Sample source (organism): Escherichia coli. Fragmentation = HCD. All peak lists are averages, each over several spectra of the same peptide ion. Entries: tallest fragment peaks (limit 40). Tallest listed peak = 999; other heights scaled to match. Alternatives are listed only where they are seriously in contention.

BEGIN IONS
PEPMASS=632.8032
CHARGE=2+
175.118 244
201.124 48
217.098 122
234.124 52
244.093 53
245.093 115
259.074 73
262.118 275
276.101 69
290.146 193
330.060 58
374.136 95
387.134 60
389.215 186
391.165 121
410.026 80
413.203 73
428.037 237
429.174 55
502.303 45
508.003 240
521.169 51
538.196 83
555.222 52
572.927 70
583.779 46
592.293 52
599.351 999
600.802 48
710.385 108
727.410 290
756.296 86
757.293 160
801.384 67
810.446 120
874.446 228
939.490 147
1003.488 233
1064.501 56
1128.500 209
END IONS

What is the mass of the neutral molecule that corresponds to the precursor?
Mass (neutral) 1263.592 Da, computed as (m/z − 1.00728) × 2.

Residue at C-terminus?
R, arginine.

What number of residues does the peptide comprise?
Its length is 10 residues.

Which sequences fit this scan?
FNEM(+15.99)QPIVDR - 99%

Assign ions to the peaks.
[(175.12, "y1+"), (234.12, "a2+"), (244.09, "int. NE"), (245.09, "b2-NH3+"), (262.12, "b2+"), (276.10, "int. M(+15.99)Q"), (290.15, "y2+"), (374.14, "b3-NH3+"), (389.22, "y3+"), (391.17, "b3+"), (502.30, "y4+"), (521.17, "b4-NH3+"), (538.20, "b4+"), (599.35, "y5+"), (600.80, "prec-CH4SO++"), (710.39, "y6-NH3+"), (727.41, "y6+"), (810.45, "y7-CH4SO+"), (874.45, "y7+"), (939.49, "y8-CH4SO+"), (1003.49, "y8+")]